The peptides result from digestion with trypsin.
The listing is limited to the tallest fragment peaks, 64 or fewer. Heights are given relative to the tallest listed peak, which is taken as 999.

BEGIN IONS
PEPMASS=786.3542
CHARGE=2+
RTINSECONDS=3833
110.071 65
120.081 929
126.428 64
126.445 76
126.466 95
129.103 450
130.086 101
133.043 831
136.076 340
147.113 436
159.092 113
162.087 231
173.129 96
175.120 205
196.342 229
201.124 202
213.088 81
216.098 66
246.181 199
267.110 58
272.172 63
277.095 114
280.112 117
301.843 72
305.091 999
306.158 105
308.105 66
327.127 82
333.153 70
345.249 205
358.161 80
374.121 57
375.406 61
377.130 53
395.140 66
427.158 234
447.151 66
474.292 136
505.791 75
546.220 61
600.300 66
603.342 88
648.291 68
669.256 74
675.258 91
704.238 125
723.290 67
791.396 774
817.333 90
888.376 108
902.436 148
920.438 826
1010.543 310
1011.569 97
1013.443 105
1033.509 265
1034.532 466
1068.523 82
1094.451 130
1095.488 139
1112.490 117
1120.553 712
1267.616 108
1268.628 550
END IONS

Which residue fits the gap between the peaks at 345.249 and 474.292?
The step is 129.043; glutamate (E) has residue mass 129.043 and matches it.

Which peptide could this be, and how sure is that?
SGC[Carbamidomethyl]FSLEGMEEVVK [0.99]

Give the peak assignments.
120.08 Imm-F
129.10 y1-H2O
130.09 y1-NH3
133.04 Imm-C(cam)
147.11 y1
173.13 internal SL-CO
201.12 internal SL
246.18 y2
277.10 a3
280.11 internal C[Carbamidomethyl]F-CO
305.09 b3
308.11 internal C[Carbamidomethyl]F
345.25 y3
358.16 internal EEV
377.13 internal C[Carbamidomethyl]FS-H2O
395.14 internal C[Carbamidomethyl]FS
447.15 internal EGME
474.29 y4
791.40 y7
902.44 y8-H2O
920.44 y8
1120.55 y10
1267.62 y11